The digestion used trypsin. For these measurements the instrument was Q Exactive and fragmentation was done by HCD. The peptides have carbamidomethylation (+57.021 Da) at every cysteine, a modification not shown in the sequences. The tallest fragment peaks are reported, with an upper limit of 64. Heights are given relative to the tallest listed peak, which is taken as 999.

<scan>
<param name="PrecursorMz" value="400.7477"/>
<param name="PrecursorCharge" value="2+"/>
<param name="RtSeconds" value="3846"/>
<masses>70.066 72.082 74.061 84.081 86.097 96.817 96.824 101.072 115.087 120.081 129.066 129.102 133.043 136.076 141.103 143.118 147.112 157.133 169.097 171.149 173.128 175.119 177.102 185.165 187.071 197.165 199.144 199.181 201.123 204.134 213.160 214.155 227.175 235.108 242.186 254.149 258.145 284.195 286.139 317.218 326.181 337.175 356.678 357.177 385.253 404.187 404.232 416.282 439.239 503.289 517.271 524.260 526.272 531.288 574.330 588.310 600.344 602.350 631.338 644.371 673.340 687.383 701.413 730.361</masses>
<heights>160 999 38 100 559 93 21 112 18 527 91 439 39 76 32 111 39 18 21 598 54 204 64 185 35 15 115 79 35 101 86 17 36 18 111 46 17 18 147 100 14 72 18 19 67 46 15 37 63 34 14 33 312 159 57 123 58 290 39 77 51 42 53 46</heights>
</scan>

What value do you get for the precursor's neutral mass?
799.481 Da, found by subtracting 1.00728 from the m/z and multiplying the difference by 2.

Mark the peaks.
- 147.112: y1 +K
- 204.134: y2 +G
- 317.218: y3 +L
- 416.282: y4 +V
- 602.350: y6 +GE
- 701.413: y7 +V
- 199.144: b2 +VV
- 129.102: y1-H2O
- 171.149: a2
- 286.139: internal VGE
- 72.082: immonium V
- 84.081: immonium K-NH3
- 86.097: immonium L/I

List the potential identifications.
VVGEVLGK (0.99)

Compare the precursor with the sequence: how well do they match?
The calculated value is m/z 400.7475, and the resulting error is +0.6 ppm.

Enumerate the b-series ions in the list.
b2.